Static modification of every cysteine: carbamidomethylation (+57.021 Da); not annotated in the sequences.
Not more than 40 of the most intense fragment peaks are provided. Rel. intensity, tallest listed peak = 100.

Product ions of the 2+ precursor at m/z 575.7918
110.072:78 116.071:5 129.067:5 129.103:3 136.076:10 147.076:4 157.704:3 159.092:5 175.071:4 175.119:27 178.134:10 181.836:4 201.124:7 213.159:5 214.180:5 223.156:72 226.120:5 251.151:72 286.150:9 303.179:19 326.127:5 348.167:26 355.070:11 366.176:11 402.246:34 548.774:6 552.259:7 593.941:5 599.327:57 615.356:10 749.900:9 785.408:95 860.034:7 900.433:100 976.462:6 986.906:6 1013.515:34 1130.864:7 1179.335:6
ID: HLDWPAQQR (99%)
PTMs: none | Formula: C51H75N17O14 | Calculated monoisotopic mass: 1149.5679 Da | Error: +1.0 ppm | Cleavages seen: 6 of 8 | Source protein: Perilipin-5 (PLIN5, Q00G26) | Location: 409-417 | Precursor neutral mass: 1149.569 Da | Residues the ladder does not order: P5-Q7
Annotation: 175.119 -> y1, 303.179 -> y2, 599.327 -> y5, 785.408 -> y6, 900.433 -> y7, 1013.515 -> y8, 251.151 -> b2, 366.176 -> b3, 552.259 -> b4, 976.462 -> b8, 286.150 -> y2-NH3, 348.167 -> b3-H2O, 223.156 -> a2, 110.072 -> immonium H, 159.092 -> immonium W

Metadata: The biological material was derived from Homo sapiens. Fragmentation: HCD.